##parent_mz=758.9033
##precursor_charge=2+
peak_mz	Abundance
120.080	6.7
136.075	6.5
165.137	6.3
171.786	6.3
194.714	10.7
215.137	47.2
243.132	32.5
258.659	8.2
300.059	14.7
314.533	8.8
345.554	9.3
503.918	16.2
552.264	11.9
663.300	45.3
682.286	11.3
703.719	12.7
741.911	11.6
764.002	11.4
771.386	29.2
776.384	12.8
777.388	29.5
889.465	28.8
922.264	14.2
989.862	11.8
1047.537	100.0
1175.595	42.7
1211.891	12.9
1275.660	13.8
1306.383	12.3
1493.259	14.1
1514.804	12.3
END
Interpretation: ELVQSALLESNTGR (probable)
Mods: none; Explained intensity: 51%; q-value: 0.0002
Marked peaks:
1047.537	y10
215.137	a2
663.300	y6
1175.595	y11
243.132	b2
889.465	y8
776.384	y7

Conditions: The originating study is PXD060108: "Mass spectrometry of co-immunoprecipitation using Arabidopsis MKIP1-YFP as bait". Material from Arabidopsis thaliana was analysed. Sample conditions: strain: Col-0; extract: anti-YFP co-immunoprecipitate. Proteins were cut into peptides with trypsin. The data come from Q Exactive. Fragment m/z values are singly charged equivalents where a charge could be assigned, and as recorded otherwise.